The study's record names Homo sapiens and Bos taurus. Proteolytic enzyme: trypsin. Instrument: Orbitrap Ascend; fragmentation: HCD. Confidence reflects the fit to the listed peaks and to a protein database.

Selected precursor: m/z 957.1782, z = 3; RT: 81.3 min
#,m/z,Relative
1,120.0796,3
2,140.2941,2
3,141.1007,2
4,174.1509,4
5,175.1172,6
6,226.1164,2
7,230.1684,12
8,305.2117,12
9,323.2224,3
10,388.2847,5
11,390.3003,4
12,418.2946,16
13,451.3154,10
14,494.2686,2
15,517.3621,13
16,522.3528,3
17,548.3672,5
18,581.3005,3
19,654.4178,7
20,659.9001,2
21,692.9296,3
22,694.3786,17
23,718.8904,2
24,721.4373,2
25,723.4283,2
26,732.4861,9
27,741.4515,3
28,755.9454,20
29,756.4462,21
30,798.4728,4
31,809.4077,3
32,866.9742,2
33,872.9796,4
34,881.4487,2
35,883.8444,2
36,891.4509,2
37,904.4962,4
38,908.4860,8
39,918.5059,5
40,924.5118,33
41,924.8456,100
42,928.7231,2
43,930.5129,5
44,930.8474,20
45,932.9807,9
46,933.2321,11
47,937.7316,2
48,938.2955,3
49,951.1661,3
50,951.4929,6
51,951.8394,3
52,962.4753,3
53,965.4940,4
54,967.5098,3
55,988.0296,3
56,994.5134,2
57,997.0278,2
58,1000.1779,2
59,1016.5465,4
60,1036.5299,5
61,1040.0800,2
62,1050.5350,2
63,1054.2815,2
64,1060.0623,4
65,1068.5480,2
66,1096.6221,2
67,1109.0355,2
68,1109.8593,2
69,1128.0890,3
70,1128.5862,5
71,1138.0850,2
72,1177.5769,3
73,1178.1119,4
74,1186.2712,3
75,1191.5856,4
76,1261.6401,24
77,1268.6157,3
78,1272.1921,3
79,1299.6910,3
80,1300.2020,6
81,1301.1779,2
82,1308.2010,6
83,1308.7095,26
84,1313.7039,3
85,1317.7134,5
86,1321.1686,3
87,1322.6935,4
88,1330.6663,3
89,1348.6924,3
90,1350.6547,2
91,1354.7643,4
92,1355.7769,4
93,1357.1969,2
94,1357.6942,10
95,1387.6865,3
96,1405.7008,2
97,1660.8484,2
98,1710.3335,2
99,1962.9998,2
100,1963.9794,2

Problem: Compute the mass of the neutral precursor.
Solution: Using (m/z − 1.00728) × 3, the mass is 2868.513 Da.

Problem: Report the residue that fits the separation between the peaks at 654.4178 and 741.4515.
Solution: A difference of 87.0337 is observed; it matches serine (S), residue mass 87.0320.

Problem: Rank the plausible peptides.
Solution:
1) (tmtpro)-LVHSGPGK(tmtpro)GS(ph)PQAGVDLSFATR, very strong, 99%

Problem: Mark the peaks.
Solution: 120.0796 [immonium F]; 175.1172 [y(1)]; 305.2117 [intact tag]; 390.3003 [a(1)]; 418.2946 [b(1)]; 494.2686 [y(4)]; 517.3621 [b(2)]; 581.3005 [y(5)]; 654.4178 [b(3)]; 692.9296 [b(8)^2]; 694.3786 [y(6)]; 721.4373 [b(9)^2]; 741.4515 [b(4)]; 755.9454 [b(10)-98^2]; 756.4462 [b(10)-98^2+i]; 798.4728 [b(5)]; 809.4077 [y(7)]; 891.4509 [y(8)-17]; 908.4860 [y(8)]; 924.5118 [p-98^3]; 924.8456 [p-98^3+i]; 951.1661 [p-18^3]; 951.4929 [p-17^3]; 965.4940 [y(9)]; 1036.5299 [y(10)]; 1128.0890 [y(20)-98^2]; 1128.5862 [y(20)-98^2+i]; 1261.6401 [y(12)]; 1330.6663 [y(13)-98]; 1387.6865 [y(14)-98]

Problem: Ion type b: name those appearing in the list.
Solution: b1, b2, b3, b4, b5, b8 and b9.

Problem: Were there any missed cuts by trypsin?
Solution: Total missed: 1 (after K8).